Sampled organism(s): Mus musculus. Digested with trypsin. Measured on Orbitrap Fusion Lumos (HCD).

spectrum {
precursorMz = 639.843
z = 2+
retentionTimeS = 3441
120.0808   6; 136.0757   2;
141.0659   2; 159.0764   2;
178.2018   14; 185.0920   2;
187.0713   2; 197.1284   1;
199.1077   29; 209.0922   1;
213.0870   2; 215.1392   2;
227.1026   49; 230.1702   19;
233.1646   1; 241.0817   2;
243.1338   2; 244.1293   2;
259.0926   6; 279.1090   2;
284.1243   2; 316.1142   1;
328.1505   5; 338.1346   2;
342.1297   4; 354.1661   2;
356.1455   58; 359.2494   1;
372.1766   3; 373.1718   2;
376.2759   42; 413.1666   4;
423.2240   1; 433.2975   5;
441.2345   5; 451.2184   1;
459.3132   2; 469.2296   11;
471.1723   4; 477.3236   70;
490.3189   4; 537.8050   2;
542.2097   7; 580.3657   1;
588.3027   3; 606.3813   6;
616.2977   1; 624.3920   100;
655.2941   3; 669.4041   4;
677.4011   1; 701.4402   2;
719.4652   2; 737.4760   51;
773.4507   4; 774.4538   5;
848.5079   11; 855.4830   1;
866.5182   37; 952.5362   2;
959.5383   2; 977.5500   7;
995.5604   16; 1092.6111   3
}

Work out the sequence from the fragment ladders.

Precursor m/z 639.843 at 2+ works out to 1277.671 Da neutral mass.

y series from the C-terminal end, starting value H2O + H+ (19.018):
y1 376.2759: +357.2581 = K(+229.16)
y2 477.3236: +101.0477 = T
y3 624.3920: +147.0684 = F
y4 737.4760: +113.0840 = L/I
y5 866.5182: +129.0422 = E
y6 995.5604: +129.0422 = E
y7 1092.6111: +97.0507 = P
Going from the last y ion to the whole peptide (MH+): 186.07 = a gap (could be W, or A + D, or E + G, in either order)

b ions in order from the N-terminus, measured from a proton (1.007):
b? 187.0713: +186.0640 = a gap (could be W, or A + D, or E + G, in either order)
b? 284.1243: +97.0530 = P
b? 413.1666: +129.0423 = E
b? 542.2097: +129.0431 = E
b? 655.2941: +113.0844 = L/I
From the last b ion to the whole peptide (MH+ - H2O): 605.37 = an unassigned stretch

The steps fix <186.0640>PEELFTK[TMT6plex], where a mass stands for residues that they leave open. L is written for L/I.

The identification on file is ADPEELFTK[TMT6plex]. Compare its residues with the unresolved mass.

186.0640 = AD (calculated 186.064)
Its calculated mass is 1277.671 Da, and the precursor gives 1277.671.

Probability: 99%
Interpreted peaks:
- imm F, 120.0808
- a2, 159.0764
- int DP-CO, 185.0920
- b2, 187.0713
- int PE-CO, 199.1077
- int PE-H2O, 209.0922
- int DP, 213.0870
- int EL-CO, 215.1392
- int PE, 227.1026
- intact tag, 230.1702
- int EE-H2O, 241.0817
- int EL, 243.1338
- int EE, 259.0926
- b3, 284.1243
- int PEE-H2O, 338.1346
- int DPE, 342.1297
- int EEL-H2O, 354.1661
- int PEE, 356.1455
- y1-NH3, 359.2494
- int EEL, 372.1766
- y1, 376.2759
- b4, 413.1666
- y2-H2O, 459.3132
- int PEEL, 469.2296
- int DPEE, 471.1723
- y2, 477.3236
- y7-H2O^2, 537.8050
- b5, 542.2097
- y3-H2O, 606.3813
- int PEELF, 616.2977
- y3, 624.3920
- b6, 655.2941
- y4-H2O, 719.4652
- y4, 737.4760
- y5-H2O, 848.5079
- y5, 866.5182
- y6-H2O, 977.5500
- y6, 995.5604
- y7, 1092.6111